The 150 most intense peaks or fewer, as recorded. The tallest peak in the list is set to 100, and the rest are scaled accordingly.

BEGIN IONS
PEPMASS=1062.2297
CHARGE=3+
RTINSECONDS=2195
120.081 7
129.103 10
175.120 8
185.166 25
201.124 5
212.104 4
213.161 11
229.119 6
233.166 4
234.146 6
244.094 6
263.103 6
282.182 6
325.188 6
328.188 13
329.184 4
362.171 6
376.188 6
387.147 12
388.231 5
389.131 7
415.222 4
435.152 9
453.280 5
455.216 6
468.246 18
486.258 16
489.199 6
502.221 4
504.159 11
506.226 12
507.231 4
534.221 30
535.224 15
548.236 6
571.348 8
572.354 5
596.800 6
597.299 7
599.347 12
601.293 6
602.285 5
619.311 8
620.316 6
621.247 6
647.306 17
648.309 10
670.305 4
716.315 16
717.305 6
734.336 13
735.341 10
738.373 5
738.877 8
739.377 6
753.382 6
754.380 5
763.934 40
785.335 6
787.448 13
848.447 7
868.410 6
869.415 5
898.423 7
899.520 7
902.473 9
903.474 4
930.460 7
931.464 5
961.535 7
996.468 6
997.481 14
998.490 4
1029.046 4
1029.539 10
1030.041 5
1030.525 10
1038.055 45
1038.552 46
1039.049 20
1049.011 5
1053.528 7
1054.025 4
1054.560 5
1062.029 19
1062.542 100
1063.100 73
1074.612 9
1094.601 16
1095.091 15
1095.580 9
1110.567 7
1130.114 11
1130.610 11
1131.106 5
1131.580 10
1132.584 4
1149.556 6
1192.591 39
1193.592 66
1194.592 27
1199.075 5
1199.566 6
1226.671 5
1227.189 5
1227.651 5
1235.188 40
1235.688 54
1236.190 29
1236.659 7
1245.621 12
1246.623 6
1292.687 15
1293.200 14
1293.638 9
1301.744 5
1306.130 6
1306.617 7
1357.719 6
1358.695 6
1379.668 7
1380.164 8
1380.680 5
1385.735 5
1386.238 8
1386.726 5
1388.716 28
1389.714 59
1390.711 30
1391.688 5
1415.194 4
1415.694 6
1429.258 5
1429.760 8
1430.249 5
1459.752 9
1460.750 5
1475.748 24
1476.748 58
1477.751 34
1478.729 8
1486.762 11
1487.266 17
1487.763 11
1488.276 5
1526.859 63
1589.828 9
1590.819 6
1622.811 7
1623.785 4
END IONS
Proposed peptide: LVDSGEDPLALPNLKYTLNTQDSQALNVR
Posterior probability: 99%
Modified residues: none
Chemical formula: C138H226N38O48
Intensity explained: 34%
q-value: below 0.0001
Precursor neutral mass: 3183.667 Da
Fragment matches: 175.120 y1, 388.231 y3, 787.448 y7, 902.473 y8, 1030.525 y9, 1131.580 y10, 1245.621 y11, 1358.695 y12, 1459.752 y13, 1622.811 y14, 1038.055 y18^2, 1094.601 y19^2, 1130.114 y20^2, 1235.188 y22^2, 1292.687 y23^2, 1385.735 y25^2, 1429.258 y26^2, 1486.762 y27^2, 213.161 b2, 328.188 b3, 415.222 b4, 601.293 b6, 716.315 b7, 997.481 b10, 1110.567 b11, 1029.046 y18-H2O^2, 1029.539 y18-NH3^2, 1226.671 y22-NH3^2, 961.535 b18-H2O^2, 185.166 a2, 282.182 int(PLA), 325.188 int(LPN), 329.184 int(TLN), 389.131 int(DSGE), 455.216 int(EDPL), 903.474 y8+i, 998.490 b10+i, 1030.041 y18-NH3^2+i, 1038.552 y18^2+i, 1039.049 y18^2+2i, 1130.610 y20^2+i, 1131.106 y20^2+2i, 1132.584 y10+i, 1235.688 y22^2+i, 1236.190 y22^2+2i, 1246.623 y11+i, 1293.200 y23^2+i, 1386.238 y25^2+i, 1429.760 y26^2+i, 1430.249 y26^2+2i, 1460.750 y13+i, 1487.266 y27^2+i, 1487.763 y27^2+2i, 1488.276 y27^2+3i
Probable co-eluting peptide: GDVDFISPVPVQDYDQLSK [z=2] - 234.146 y2, 534.221 b5, 647.306 b6, 734.336 b7, 753.382 y6, 868.410 y7, 930.460 b9, 996.468 y8, 1192.591 y10, 1388.716 y12, 1475.748 y13

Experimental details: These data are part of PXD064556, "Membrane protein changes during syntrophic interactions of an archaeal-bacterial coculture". Organisms in this study: Nitratidesulfovibrio vulgaris str. Hildenborough and Methanococcus maripaludis S2. Recorded for this sample: material: whole cells; medium: CCMA medium, anaerobic, 37 °C; time: stationary phase. Proteins were proteolysed with trypsin. Fragmentation: HCD; instrument: Orbitrap Exploris 480.